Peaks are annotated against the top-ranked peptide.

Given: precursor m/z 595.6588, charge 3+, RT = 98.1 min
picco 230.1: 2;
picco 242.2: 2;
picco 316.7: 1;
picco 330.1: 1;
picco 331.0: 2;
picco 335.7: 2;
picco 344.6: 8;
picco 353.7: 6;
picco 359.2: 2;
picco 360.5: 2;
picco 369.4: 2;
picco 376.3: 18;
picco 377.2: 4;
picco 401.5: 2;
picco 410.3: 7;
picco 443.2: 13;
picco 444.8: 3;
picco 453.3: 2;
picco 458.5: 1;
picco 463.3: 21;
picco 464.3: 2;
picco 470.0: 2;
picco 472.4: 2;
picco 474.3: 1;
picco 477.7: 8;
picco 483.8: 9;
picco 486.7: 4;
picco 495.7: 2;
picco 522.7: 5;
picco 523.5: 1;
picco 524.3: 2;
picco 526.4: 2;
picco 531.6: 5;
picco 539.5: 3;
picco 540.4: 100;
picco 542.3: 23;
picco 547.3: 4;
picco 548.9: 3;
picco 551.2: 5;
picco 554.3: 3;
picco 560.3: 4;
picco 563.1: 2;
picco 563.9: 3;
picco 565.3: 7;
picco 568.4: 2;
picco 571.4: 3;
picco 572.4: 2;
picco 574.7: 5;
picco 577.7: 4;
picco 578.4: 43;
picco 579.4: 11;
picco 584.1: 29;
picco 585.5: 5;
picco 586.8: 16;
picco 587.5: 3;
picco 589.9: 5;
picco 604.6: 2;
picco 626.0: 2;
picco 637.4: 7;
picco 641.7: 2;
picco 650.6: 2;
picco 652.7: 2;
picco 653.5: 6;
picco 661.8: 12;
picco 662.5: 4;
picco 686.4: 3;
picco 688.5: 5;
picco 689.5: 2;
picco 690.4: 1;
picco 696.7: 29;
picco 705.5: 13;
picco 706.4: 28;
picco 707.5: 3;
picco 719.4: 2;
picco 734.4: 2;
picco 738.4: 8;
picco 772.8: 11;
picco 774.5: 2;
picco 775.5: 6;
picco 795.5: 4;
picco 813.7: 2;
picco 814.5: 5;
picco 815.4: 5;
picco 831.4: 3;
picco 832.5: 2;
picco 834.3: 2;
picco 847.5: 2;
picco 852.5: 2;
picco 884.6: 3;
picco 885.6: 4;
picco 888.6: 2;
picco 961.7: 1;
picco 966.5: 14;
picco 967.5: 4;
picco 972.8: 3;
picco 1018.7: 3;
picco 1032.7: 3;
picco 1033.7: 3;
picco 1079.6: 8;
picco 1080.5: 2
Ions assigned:
  376.3 y1
  463.3 y2
  464.3 y2 isotope
  483.8 b7++
  540.4 b8++
  560.3 y3-H2O
  578.4 y3
  579.4 y3 isotope
  637.4 b3
  661.8 b10++
  688.5 y4-H2O
  689.5 y4-H2O isotope
  705.5 b11++
  706.4 y4
  707.5 y4 isotope
  738.4 b4
  795.5 b5
  852.5 b6
  966.5 b7
  967.5 b7 isotope
  1079.6 b8
  1080.5 b8 isotope
ID: (tmt)-FM(ox)ITGGNLQDSK(tmt) (confidence 0.99)
PTMs: a TMT 6/10/11-plex tag on the N-terminus, oxidation on M2 and a TMT 6/10/11-plex tag on K12
Formula: C72[13C]8H131N17[15N]2O24S
Intensity explained: 49%
Bonds covered: 9 of 11
Protein: Deoxyribonuclease TATDN1 (TATDN1, Q6P1N9)
Species: Homo sapiens
Measured neutral mass: 1783.955 Da

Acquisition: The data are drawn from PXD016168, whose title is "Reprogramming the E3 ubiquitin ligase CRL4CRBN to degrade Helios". The sample analysed here came from Homo sapiens. The sample: run type: fraction series; strain: Jurkat; material: cells; health: T-cell acute lymphoblastic leukemia cell line; time: 4 hours; tmt channels: vehicle (DMSO) x3, ALV1 1 µM, ALV2 1 µM; fraction: 22. The proteins underwent trypsin digestion. How were the spectra acquired? On Orbitrap Fusion Lumos, using CID. Fragment masses are of low resolution, good to about 0.5 m/z.